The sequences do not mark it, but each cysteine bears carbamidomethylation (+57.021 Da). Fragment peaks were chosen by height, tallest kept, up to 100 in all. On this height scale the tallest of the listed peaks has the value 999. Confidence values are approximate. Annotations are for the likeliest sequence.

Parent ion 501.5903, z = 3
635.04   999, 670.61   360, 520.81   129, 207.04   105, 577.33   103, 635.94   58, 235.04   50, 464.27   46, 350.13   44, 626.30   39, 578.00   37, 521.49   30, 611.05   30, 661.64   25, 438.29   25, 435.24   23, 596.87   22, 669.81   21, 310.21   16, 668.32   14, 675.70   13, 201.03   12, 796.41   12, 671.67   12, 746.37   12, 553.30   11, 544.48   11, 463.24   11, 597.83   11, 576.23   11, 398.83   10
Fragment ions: 438.29 y3 | 796.41 y6 | 464.27 y7++ | 520.81 y8++ | 577.33 y9++ | 635.04 y10++ | 670.61 y11++ | 235.04 b2 | 350.13 b3 | 463.24 b4 | 207.04 a2 | 435.24 a4
Match: YADILMQTEKKY
ID confidence: 99%
PTMs: none
Chemical formula: C68H107N15O21S
Calculated monoisotopic mass: 1501.7487 Da
Cleavages seen: 7 of 11
Protein: Small ribosomal subunit protein uS5 (rps2, O74892)
Measured neutral mass: 1501.749 Da
Residues whose order the peaks leave open: Q7-E9, K10-Y12

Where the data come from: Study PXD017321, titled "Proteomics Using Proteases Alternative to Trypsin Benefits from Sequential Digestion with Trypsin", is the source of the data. The biological source of the sample is Schizosaccharomyces pombe OY26. The sample: strain: oy26; material: whole cell lysate; extract: in-gel digest with GluC. Proteins were digested with Glu-C. Instrument and fragmentation method: LTQ Orbitrap Elite, CID. MS2 resolution: low (0.5 m/z tolerance).